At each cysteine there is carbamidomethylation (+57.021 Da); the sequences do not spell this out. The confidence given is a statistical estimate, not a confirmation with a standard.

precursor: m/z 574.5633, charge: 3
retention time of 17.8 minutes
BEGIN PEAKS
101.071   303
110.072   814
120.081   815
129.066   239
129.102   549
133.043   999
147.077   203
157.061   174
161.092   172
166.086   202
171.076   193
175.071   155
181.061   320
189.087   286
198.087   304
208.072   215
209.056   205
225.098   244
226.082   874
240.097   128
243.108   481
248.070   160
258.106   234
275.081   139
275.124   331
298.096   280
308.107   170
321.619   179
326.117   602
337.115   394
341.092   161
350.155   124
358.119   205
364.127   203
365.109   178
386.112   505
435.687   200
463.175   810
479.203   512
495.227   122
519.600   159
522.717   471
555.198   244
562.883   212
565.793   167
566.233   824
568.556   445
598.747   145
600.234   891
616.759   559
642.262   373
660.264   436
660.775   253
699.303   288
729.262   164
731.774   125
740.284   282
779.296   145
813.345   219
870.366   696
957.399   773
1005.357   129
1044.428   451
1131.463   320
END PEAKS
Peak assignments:
  101.071 a1
  110.072 H immonium
  120.081 F immonium
  133.043 C(cam) immonium
  147.077 internal-SS-CO
  157.061 internal-SS-H2O
  161.092 internal-ST-CO
  166.086 y1
  171.076 internal-ST-H2O
  175.071 internal-SS
  189.087 internal-ST
  225.098 b2-H2O
  226.082 b2-NH3
  243.108 b2
  248.070 internal-CS
  275.081 internal-NC
  275.124 internal-HH
  298.096 internal-HC
  308.107 y2-H2O
  326.117 y2
  350.155 y5++
  386.112 b3-NH3
  435.687 y7++
  463.175 y3
  479.203 y8++
  522.717 y9++
  566.233 y10++
  568.556 precursor-H2O+++
  600.234 y4
  616.759 y11++
  699.303 y5
  731.774 y13-NH3++
  740.284 y13++
  813.345 y6
  870.366 y7
  957.399 y8
  1044.428 y9
  1131.463 y10
Candidate: QNCSTSSSGNVHHCF
Probability: 99%
Not ruled out: nothing close
Molecular formula: C67H100N24O26S2
Monoisotopic mass: 1720.6682 Da
Precursor error: -0.1 ppm
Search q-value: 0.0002
Neutral mass: 1720.668 Da
Order not shown by the fragments: Q1-N2, C3-S4

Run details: The sample was prepared from Homo sapiens. Experimental condition: material: prefrontal cortex, sarkosyl-insoluble filament extract; clinical group: FTLD-TDP type C; extract: sarkosyl-insoluble, chymotrypsin digest; fraction: 2. Digestion of the proteins employed chymotrypsin. Acquisition: HCD on Q Exactive Plus.